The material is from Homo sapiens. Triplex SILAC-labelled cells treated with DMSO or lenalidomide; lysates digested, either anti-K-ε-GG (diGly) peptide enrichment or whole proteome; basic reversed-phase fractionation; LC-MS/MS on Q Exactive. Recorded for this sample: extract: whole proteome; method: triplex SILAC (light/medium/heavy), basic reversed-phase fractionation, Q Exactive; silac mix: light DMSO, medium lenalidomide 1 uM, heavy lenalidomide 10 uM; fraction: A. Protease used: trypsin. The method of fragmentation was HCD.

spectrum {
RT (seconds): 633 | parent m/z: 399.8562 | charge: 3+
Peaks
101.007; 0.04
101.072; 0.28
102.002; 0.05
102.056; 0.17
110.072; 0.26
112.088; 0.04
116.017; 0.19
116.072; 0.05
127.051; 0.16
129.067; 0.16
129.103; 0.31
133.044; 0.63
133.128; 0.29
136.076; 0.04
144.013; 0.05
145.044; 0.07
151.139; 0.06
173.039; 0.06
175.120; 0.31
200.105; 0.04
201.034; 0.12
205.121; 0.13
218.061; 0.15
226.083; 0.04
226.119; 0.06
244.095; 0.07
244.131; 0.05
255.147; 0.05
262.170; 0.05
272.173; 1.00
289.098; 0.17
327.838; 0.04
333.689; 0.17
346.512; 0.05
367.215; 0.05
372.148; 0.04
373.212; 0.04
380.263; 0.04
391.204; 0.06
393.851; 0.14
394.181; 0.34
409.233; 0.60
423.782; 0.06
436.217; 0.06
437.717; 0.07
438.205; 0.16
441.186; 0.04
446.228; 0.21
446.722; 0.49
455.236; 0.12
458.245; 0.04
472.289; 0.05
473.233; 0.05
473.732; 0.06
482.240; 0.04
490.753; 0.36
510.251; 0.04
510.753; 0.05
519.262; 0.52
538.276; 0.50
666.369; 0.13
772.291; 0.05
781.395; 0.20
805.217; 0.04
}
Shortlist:
* C(+57.02)GAQDKEHPR (near certain, 99%)
Modified residues: carbamidomethylation on C1
Elemental formula: C47H76N18O17S
Explained intensity: 75%
Cleavages seen: 9 of 9
From protein: Methylthioribulose-1-phosphate dehydratase (APIP, Q96GX9)
Residues whose order the peaks leave open: none
Fragment ions:
  175.120 y1 +R
  272.173 y2 +P
  409.233 y3 +H
  205.121 y3^2
  538.276 y4 +E
  666.369 y5 +K
  333.689 y5^2
  781.395 y6 +D
  391.204 y6^2
  455.236 y7^2 +Q
  490.753 y8^2 +A
  519.262 y9^2 +G
  346.512 y9^3
  218.061 b2 +C(+57.02)G
  289.098 b3 +A
  255.147 y2-NH3
  446.228 y7-H2O^2
  446.722 y7-NH3^2
  482.240 y8-NH3^2
  510.753 y9-NH3^2
  772.291 b7-NH3
  133.044 a1
  393.851 p-H2O^3
  394.181 p-NH3^3
  129.067 int. GA
  200.105 int. AQ
  244.095 int. QD
  244.131 int. DK
  101.072 imm. Q
  102.056 imm. E
  110.072 imm. H
  112.088 imm. R-NH3